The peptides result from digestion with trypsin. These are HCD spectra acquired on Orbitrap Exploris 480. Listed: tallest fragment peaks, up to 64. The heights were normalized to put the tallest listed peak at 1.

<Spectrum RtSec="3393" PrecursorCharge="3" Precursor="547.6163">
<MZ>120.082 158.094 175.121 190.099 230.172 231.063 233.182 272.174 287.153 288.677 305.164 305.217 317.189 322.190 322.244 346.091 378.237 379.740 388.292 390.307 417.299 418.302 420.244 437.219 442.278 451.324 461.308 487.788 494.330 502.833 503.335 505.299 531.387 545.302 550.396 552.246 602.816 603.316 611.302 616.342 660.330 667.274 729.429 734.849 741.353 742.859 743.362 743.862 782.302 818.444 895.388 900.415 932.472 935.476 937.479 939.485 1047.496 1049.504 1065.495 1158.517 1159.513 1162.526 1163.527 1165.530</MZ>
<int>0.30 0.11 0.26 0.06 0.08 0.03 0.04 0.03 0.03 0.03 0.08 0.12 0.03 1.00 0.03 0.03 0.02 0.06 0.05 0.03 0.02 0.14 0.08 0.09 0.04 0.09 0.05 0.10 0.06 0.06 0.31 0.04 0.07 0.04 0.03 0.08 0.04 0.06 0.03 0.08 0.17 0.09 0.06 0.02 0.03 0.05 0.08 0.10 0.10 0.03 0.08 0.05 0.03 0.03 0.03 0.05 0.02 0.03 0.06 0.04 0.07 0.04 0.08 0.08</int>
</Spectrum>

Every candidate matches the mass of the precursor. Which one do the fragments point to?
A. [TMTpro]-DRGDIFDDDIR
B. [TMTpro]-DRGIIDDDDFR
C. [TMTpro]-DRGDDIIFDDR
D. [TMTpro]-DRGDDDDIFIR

It is B, [TMTpro]-DRGIIDDDDFR.

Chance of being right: 99%
Annotated peaks: 175.121 = y1, 322.190 = y2, 437.219 = y3, 552.246 = y4, 667.274 = y5, 782.302 = y6, 895.388 = y7, 1065.495 = y9, 611.302 = y10^2, 420.244 = b1, 288.677 = b2^2, 317.189 = b3^2, 487.788 = b6^2, 545.302 = b7^2, 602.816 = b8^2, 660.330 = b9^2, 158.094 = y1-NH3, 305.164 = y2-NH3, 616.342 = b3-NH3, 729.429 = b4-NH3, 231.063 = internal DD, 346.091 = internal DDD, 120.082 = Imm-F, 305.217 = tag ion